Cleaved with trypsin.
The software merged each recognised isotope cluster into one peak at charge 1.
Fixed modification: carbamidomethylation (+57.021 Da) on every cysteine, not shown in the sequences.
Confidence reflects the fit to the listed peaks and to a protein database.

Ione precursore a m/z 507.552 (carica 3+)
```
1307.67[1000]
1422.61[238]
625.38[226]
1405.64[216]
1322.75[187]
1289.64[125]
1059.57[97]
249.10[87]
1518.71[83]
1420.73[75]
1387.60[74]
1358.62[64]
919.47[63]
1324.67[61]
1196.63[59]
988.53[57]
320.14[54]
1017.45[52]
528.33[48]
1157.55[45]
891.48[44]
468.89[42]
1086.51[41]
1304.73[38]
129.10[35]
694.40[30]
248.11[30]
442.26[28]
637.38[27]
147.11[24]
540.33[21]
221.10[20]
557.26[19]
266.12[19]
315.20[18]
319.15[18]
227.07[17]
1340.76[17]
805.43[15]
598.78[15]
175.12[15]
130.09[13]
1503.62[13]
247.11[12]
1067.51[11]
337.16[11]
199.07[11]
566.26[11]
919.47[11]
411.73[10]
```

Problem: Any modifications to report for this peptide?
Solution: Yes, as follows: phosphorylation on S5 and phosphorylation on S7.

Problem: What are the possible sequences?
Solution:
#1 QHAPS(+79.97)QS(+79.97)PPQKR (99%)

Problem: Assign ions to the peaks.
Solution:
  175.12 y1
  248.11 b2-H2O
  249.10 b2-NH3
  266.12 b2
  319.15 b3-H2O
  320.14 b3-NH3
  337.16 b3
  411.73 y7-H3PO4 2+
  528.33 y4
  625.38 y5
  694.40 y6-H3PO4
  1086.51 y9-H3PO4
  1157.55 y10-H3PO4

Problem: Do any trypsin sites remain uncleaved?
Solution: Yes, 1: after K11.

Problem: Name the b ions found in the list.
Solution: b2 and b3.

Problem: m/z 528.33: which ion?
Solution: The ion y4 gives the peak at m/z 528.33; it corresponds to the last 4 residues (PQKR), charge 1+.